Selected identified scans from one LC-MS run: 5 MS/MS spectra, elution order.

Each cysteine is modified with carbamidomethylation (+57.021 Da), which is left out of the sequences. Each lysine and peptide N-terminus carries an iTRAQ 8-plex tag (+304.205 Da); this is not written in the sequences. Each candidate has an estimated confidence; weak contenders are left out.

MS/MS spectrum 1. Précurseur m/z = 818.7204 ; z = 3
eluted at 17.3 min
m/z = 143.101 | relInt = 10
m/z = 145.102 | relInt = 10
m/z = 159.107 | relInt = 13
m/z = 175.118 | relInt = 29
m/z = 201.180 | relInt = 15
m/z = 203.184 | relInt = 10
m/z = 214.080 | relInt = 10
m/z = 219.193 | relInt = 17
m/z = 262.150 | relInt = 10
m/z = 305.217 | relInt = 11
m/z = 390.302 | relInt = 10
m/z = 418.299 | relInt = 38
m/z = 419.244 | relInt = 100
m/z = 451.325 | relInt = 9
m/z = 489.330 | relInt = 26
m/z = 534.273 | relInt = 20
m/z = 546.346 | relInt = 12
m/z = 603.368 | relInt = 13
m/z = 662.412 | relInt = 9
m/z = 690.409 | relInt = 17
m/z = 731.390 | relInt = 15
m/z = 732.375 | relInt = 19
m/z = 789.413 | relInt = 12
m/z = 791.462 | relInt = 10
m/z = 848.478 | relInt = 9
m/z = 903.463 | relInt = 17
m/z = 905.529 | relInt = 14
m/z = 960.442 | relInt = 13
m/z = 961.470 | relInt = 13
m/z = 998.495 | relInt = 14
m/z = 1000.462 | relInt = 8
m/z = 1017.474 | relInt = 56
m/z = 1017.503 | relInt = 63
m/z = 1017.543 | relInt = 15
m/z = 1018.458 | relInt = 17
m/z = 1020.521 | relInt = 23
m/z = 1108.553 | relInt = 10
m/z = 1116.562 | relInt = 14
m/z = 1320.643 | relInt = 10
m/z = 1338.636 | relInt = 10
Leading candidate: LAGGSTGGNSSGSVGGGGGPSNM[Oxidation]LR
Probability: 0.90
Calculated monoisotopic mass: 2453.1872 Da
Share of listed intensity explained: 30%
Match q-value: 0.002
Protein: MLO-like protein (MLO, A0A444Y7V0)
Taxon: Arachis hypogaea
Fragment annotation:
m/z = 143.101 | relInt = 10 | ion = unassigned
m/z = 145.102 | relInt = 10 | ion = unassigned
m/z = 159.107 | relInt = 13 | ion = unassigned
m/z = 175.118 | relInt = 29 | ion = y1
m/z = 201.180 | relInt = 15 | ion = unassigned
m/z = 203.184 | relInt = 10 | ion = unassigned
m/z = 214.080 | relInt = 10 | ion = unassigned
m/z = 219.193 | relInt = 17 | ion = unassigned
m/z = 262.150 | relInt = 10 | ion = unassigned
m/z = 305.217 | relInt = 11 | ion = unassigned
m/z = 390.302 | relInt = 10 | ion = a1
m/z = 418.299 | relInt = 38 | ion = b1
m/z = 419.244 | relInt = 100 | ion = unassigned
m/z = 451.325 | relInt = 9 | ion = unassigned
m/z = 489.330 | relInt = 26 | ion = b2
m/z = 534.273 | relInt = 20 | ion = unassigned
m/z = 546.346 | relInt = 12 | ion = b3
m/z = 603.368 | relInt = 13 | ion = b4
m/z = 662.412 | relInt = 9 | ion = a5
m/z = 690.409 | relInt = 17 | ion = b5
m/z = 731.390 | relInt = 15 | ion = unassigned
m/z = 732.375 | relInt = 19 | ion = unassigned
m/z = 789.413 | relInt = 12 | ion = unassigned
m/z = 791.462 | relInt = 10 | ion = b6
m/z = 848.478 | relInt = 9 | ion = b7
m/z = 903.463 | relInt = 17 | ion = unassigned
m/z = 905.529 | relInt = 14 | ion = unassigned
m/z = 960.442 | relInt = 13 | ion = unassigned
m/z = 961.470 | relInt = 13 | ion = y10
m/z = 998.495 | relInt = 14 | ion = unassigned
m/z = 1000.462 | relInt = 8 | ion = y11-H2O
m/z = 1017.474 | relInt = 56 | ion = unassigned
m/z = 1017.503 | relInt = 63 | ion = unassigned
m/z = 1017.543 | relInt = 15 | ion = unassigned
m/z = 1018.458 | relInt = 17 | ion = y11
m/z = 1020.521 | relInt = 23 | ion = unassigned
m/z = 1108.553 | relInt = 10 | ion = unassigned
m/z = 1116.562 | relInt = 14 | ion = unassigned
m/z = 1320.643 | relInt = 10 | ion = b13-NH3
m/z = 1338.636 | relInt = 10 | ion = unassigned

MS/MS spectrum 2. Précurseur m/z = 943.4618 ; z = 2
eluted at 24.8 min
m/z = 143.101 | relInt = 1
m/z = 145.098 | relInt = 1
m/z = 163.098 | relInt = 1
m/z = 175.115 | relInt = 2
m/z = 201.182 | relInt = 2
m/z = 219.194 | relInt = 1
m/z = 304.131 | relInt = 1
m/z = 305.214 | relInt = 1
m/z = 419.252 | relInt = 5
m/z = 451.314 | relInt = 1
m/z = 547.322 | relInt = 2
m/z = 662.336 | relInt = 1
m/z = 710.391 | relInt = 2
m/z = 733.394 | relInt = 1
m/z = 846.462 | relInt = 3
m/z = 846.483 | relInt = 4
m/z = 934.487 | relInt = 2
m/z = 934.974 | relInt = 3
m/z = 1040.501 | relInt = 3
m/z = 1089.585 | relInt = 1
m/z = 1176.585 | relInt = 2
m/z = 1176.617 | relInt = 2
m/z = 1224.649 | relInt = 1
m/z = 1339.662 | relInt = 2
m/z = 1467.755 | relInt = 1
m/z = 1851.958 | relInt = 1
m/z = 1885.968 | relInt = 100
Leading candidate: NQYSQDLASLASER
Probability: 0.90
Calculated monoisotopic mass: 1884.9484 Da
Share of listed intensity explained: 85%
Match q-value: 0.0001
Fragment annotation:
m/z = 143.101 | relInt = 1 | ion = unassigned
m/z = 145.098 | relInt = 1 | ion = unassigned
m/z = 163.098 | relInt = 1 | ion = unassigned
m/z = 175.115 | relInt = 2 | ion = unassigned
m/z = 201.182 | relInt = 2 | ion = unassigned
m/z = 219.194 | relInt = 1 | ion = unassigned
m/z = 304.131 | relInt = 1 | ion = unassigned
m/z = 305.214 | relInt = 1 | ion = intact tag
m/z = 419.252 | relInt = 5 | ion = b1
m/z = 451.314 | relInt = 1 | ion = unassigned
m/z = 547.322 | relInt = 2 | ion = b2
m/z = 662.336 | relInt = 1 | ion = y6
m/z = 710.391 | relInt = 2 | ion = b3
m/z = 733.394 | relInt = 1 | ion = y7
m/z = 846.462 | relInt = 3 | ion = y8
m/z = 846.483 | relInt = 4 | ion = unassigned
m/z = 934.487 | relInt = 2 | ion = parent-H2O^2+
m/z = 934.974 | relInt = 3 | ion = parent-NH3^2+
m/z = 1040.501 | relInt = 3 | ion = b6
m/z = 1089.585 | relInt = 1 | ion = unassigned
m/z = 1176.585 | relInt = 2 | ion = y11
m/z = 1176.617 | relInt = 2 | ion = unassigned
m/z = 1224.649 | relInt = 1 | ion = unassigned
m/z = 1339.662 | relInt = 2 | ion = y12
m/z = 1467.755 | relInt = 1 | ion = unassigned
m/z = 1851.958 | relInt = 1 | ion = unassigned
m/z = 1885.968 | relInt = 100 | ion = parent

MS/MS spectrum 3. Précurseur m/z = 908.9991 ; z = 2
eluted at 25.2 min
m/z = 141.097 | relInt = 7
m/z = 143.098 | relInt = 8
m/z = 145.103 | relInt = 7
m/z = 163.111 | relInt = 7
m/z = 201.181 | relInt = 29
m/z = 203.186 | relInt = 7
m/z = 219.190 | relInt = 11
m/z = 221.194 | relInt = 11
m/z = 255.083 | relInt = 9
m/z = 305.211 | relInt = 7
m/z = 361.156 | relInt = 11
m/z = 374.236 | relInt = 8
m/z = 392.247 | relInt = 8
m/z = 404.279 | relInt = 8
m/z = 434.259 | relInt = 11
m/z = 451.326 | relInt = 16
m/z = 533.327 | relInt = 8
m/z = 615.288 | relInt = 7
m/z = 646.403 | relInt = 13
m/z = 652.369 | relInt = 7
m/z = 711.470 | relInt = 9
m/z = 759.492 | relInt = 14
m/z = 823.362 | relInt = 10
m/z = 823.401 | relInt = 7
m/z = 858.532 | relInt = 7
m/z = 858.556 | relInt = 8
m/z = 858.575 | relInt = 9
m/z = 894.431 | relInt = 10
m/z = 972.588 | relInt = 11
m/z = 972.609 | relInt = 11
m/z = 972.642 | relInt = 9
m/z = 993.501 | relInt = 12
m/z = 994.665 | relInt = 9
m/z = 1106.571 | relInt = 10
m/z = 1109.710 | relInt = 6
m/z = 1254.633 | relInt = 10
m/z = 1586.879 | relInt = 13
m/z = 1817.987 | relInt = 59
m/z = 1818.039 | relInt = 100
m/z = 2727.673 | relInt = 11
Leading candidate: SGSGDDAVLFLK
Probability: 0.90
Calculated monoisotopic mass: 1816.0192 Da
Share of listed intensity explained: 17%
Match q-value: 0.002
Protein: Pentatricopeptide repeat-containing protein (Ahy_Scaffold8g108422, A0A444WNX2)
Taxon: Arachis hypogaea
Fragment annotation:
m/z = 141.097 | relInt = 7 | ion = unassigned
m/z = 143.098 | relInt = 8 | ion = unassigned
m/z = 145.103 | relInt = 7 | ion = unassigned
m/z = 163.111 | relInt = 7 | ion = unassigned
m/z = 201.181 | relInt = 29 | ion = unassigned
m/z = 203.186 | relInt = 7 | ion = unassigned
m/z = 219.190 | relInt = 11 | ion = unassigned
m/z = 221.194 | relInt = 11 | ion = unassigned
m/z = 255.083 | relInt = 9 | ion = unassigned
m/z = 305.211 | relInt = 7 | ion = unassigned
m/z = 361.156 | relInt = 11 | ion = unassigned
m/z = 374.236 | relInt = 8 | ion = unassigned
m/z = 392.247 | relInt = 8 | ion = b1
m/z = 404.279 | relInt = 8 | ion = unassigned
m/z = 434.259 | relInt = 11 | ion = unassigned
m/z = 451.326 | relInt = 16 | ion = y1
m/z = 533.327 | relInt = 8 | ion = unassigned
m/z = 615.288 | relInt = 7 | ion = unassigned
m/z = 646.403 | relInt = 13 | ion = unassigned
m/z = 652.369 | relInt = 7 | ion = unassigned
m/z = 711.470 | relInt = 9 | ion = y3
m/z = 759.492 | relInt = 14 | ion = unassigned
m/z = 823.362 | relInt = 10 | ion = b6
m/z = 823.401 | relInt = 7 | ion = unassigned
m/z = 858.532 | relInt = 7 | ion = unassigned
m/z = 858.556 | relInt = 8 | ion = unassigned
m/z = 858.575 | relInt = 9 | ion = unassigned
m/z = 894.431 | relInt = 10 | ion = b7
m/z = 972.588 | relInt = 11 | ion = unassigned
m/z = 972.609 | relInt = 11 | ion = unassigned
m/z = 972.642 | relInt = 9 | ion = unassigned
m/z = 993.501 | relInt = 12 | ion = b8
m/z = 994.665 | relInt = 9 | ion = y6
m/z = 1106.571 | relInt = 10 | ion = b9
m/z = 1109.710 | relInt = 6 | ion = y7
m/z = 1254.633 | relInt = 10 | ion = unassigned
m/z = 1586.879 | relInt = 13 | ion = unassigned
m/z = 1817.987 | relInt = 59 | ion = unassigned
m/z = 1818.039 | relInt = 100 | ion = unassigned
m/z = 2727.673 | relInt = 11 | ion = unassigned

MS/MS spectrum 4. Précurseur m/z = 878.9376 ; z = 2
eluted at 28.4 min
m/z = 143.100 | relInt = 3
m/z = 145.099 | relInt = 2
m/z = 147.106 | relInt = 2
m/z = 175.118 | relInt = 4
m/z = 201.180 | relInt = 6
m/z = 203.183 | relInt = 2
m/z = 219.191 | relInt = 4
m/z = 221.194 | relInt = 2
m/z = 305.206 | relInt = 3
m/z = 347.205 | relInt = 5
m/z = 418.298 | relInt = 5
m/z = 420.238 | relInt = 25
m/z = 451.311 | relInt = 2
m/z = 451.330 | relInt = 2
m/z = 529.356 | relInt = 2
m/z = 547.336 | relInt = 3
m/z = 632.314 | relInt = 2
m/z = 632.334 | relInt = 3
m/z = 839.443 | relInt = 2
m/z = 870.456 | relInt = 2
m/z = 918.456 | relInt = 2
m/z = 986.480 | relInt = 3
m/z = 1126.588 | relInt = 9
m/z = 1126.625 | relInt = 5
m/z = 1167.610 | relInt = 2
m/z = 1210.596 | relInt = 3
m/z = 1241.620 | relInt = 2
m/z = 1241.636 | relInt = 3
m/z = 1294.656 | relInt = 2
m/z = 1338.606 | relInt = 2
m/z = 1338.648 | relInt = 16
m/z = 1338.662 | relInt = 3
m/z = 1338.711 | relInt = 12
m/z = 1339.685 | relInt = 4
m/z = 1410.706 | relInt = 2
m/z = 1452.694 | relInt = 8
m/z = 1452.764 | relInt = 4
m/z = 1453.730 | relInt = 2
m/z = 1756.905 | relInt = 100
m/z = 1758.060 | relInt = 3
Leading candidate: LEEYGSAIQDATR
Probability: 0.90
Calculated monoisotopic mass: 1755.8946 Da
Share of listed intensity explained: 48%
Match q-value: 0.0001
Protein: Serine/threonine-protein phosphatase 5 (Ahy_B07g088588, A0A444YEY2)
Taxon: Arachis hypogaea
Fragment annotation:
m/z = 143.100 | relInt = 3 | ion = unassigned
m/z = 145.099 | relInt = 2 | ion = unassigned
m/z = 147.106 | relInt = 2 | ion = unassigned
m/z = 175.118 | relInt = 4 | ion = y1
m/z = 201.180 | relInt = 6 | ion = unassigned
m/z = 203.183 | relInt = 2 | ion = unassigned
m/z = 219.191 | relInt = 4 | ion = unassigned
m/z = 221.194 | relInt = 2 | ion = unassigned
m/z = 305.206 | relInt = 3 | ion = unassigned
m/z = 347.205 | relInt = 5 | ion = y3
m/z = 418.298 | relInt = 5 | ion = b1
m/z = 420.238 | relInt = 25 | ion = unassigned
m/z = 451.311 | relInt = 2 | ion = unassigned
m/z = 451.330 | relInt = 2 | ion = unassigned
m/z = 529.356 | relInt = 2 | ion = unassigned
m/z = 547.336 | relInt = 3 | ion = b2
m/z = 632.314 | relInt = 2 | ion = unassigned
m/z = 632.334 | relInt = 3 | ion = unassigned
m/z = 839.443 | relInt = 2 | ion = b4
m/z = 870.456 | relInt = 2 | ion = parent-NH3^2+
m/z = 918.456 | relInt = 2 | ion = y9
m/z = 986.480 | relInt = 3 | ion = unassigned
m/z = 1126.588 | relInt = 9 | ion = unassigned
m/z = 1126.625 | relInt = 5 | ion = unassigned
m/z = 1167.610 | relInt = 2 | ion = b8
m/z = 1210.596 | relInt = 3 | ion = unassigned
m/z = 1241.620 | relInt = 2 | ion = unassigned
m/z = 1241.636 | relInt = 3 | ion = unassigned
m/z = 1294.656 | relInt = 2 | ion = unassigned
m/z = 1338.606 | relInt = 2 | ion = unassigned
m/z = 1338.648 | relInt = 16 | ion = unassigned
m/z = 1338.662 | relInt = 3 | ion = unassigned
m/z = 1338.711 | relInt = 12 | ion = unassigned
m/z = 1339.685 | relInt = 4 | ion = unassigned
m/z = 1410.706 | relInt = 2 | ion = b10
m/z = 1452.694 | relInt = 8 | ion = unassigned
m/z = 1452.764 | relInt = 4 | ion = unassigned
m/z = 1453.730 | relInt = 2 | ion = unassigned
m/z = 1756.905 | relInt = 100 | ion = parent
m/z = 1758.060 | relInt = 3 | ion = unassigned

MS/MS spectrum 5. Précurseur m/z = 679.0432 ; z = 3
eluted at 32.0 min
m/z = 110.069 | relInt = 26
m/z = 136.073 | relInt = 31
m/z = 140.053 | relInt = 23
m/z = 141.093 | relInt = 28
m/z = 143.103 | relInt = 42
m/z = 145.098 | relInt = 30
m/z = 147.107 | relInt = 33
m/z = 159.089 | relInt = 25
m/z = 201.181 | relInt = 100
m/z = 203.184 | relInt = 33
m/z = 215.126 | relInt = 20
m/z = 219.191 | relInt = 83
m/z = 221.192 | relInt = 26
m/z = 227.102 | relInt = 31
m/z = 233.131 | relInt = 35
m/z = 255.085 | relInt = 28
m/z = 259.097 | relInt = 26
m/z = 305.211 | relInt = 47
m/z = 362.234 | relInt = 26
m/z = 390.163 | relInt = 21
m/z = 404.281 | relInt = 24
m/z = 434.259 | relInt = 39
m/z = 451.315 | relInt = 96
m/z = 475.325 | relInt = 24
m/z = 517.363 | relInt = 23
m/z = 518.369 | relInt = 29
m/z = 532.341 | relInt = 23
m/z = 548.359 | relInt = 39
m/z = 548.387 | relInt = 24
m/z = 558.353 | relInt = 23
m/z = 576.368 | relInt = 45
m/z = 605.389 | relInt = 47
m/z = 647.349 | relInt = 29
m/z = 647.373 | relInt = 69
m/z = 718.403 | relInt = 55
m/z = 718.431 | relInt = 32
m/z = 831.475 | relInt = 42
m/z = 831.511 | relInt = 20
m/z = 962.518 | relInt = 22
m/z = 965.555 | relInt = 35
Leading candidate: GGLDALMEPELGPK
Probability: 0.99
Calculated monoisotopic mass: 2034.1281 Da
Share of listed intensity explained: 30%
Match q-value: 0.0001
Fragment annotation:
m/z = 110.069 | relInt = 26 | ion = unassigned
m/z = 136.073 | relInt = 31 | ion = unassigned
m/z = 140.053 | relInt = 23 | ion = unassigned
m/z = 141.093 | relInt = 28 | ion = unassigned
m/z = 143.103 | relInt = 42 | ion = unassigned
m/z = 145.098 | relInt = 30 | ion = unassigned
m/z = 147.107 | relInt = 33 | ion = unassigned
m/z = 159.089 | relInt = 25 | ion = unassigned
m/z = 201.181 | relInt = 100 | ion = unassigned
m/z = 203.184 | relInt = 33 | ion = unassigned
m/z = 215.126 | relInt = 20 | ion = unassigned
m/z = 219.191 | relInt = 83 | ion = unassigned
m/z = 221.192 | relInt = 26 | ion = unassigned
m/z = 227.102 | relInt = 31 | ion = unassigned
m/z = 233.131 | relInt = 35 | ion = unassigned
m/z = 255.085 | relInt = 28 | ion = unassigned
m/z = 259.097 | relInt = 26 | ion = unassigned
m/z = 305.211 | relInt = 47 | ion = intact tag
m/z = 362.234 | relInt = 26 | ion = b1
m/z = 390.163 | relInt = 21 | ion = unassigned
m/z = 404.281 | relInt = 24 | ion = unassigned
m/z = 434.259 | relInt = 39 | ion = unassigned
m/z = 451.315 | relInt = 96 | ion = y1
m/z = 475.325 | relInt = 24 | ion = unassigned
m/z = 517.363 | relInt = 23 | ion = unassigned
m/z = 518.369 | relInt = 29 | ion = unassigned
m/z = 532.341 | relInt = 23 | ion = b3
m/z = 548.359 | relInt = 39 | ion = unassigned
m/z = 548.387 | relInt = 24 | ion = unassigned
m/z = 558.353 | relInt = 23 | ion = unassigned
m/z = 576.368 | relInt = 45 | ion = unassigned
m/z = 605.389 | relInt = 47 | ion = y3
m/z = 647.349 | relInt = 29 | ion = unassigned
m/z = 647.373 | relInt = 69 | ion = b4
m/z = 718.403 | relInt = 55 | ion = b5
m/z = 718.431 | relInt = 32 | ion = unassigned
m/z = 831.475 | relInt = 42 | ion = b6
m/z = 831.511 | relInt = 20 | ion = unassigned
m/z = 962.518 | relInt = 22 | ion = b7
m/z = 965.555 | relInt = 35 | ion = unassigned

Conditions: The biological source of the sample is Arachis hypogaea. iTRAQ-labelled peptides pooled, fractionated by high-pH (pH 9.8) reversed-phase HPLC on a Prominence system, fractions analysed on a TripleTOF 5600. Conditions of this sample: run type: fraction series; material: shell; extract: high-pH reversed-phase peptide fraction; itraq channels: mixed treatment conditions. Protein cleavage by trypsin. Data were collected on TripleTOF 5600.